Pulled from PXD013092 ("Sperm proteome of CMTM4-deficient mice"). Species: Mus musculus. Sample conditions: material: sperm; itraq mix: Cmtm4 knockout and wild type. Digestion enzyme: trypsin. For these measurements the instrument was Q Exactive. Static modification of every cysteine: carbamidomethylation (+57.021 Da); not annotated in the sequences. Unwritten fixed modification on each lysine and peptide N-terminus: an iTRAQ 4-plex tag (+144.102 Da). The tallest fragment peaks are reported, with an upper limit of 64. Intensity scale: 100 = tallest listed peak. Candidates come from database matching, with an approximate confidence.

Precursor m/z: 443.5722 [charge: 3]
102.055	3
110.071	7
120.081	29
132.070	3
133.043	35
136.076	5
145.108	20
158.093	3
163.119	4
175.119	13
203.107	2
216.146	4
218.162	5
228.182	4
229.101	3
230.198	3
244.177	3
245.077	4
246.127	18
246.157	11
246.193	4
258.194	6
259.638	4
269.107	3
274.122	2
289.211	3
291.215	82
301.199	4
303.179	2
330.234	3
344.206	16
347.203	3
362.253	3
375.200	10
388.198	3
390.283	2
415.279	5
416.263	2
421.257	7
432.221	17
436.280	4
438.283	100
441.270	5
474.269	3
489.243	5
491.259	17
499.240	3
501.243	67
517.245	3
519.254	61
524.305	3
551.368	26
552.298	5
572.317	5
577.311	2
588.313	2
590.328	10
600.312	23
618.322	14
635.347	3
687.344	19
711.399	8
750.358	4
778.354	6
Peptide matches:
1. TEGSVCLFK (confidence 0.90)
Mods: only the fixed ones; Chemical formula: C53[13C]6H97N13[15N]2O17S; Precursor mass error: -7.7 ppm; Bond coverage: 8 of 8; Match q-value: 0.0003; Stretches of unproven order: none
Peak annotations:
291.215: y1 +K
438.283: y2 +F
551.368: y3 +L
711.399: y4 +C
246.157: b1 +T
375.200: b2 +E
432.221: b3 +G
519.254: b4 +S
618.322: b5 +V
778.354: b6 +C
421.257: y2-NH3
501.243: b4-H2O
600.312: b5-H2O
218.162: a1
347.203: a2
491.259: a4
590.328: a5
750.358: a6
246.127: int. CL-CO
274.122: int. CL
102.055: immonium E
120.081: immonium F
133.043: immonium C(cam)
145.108: whole tag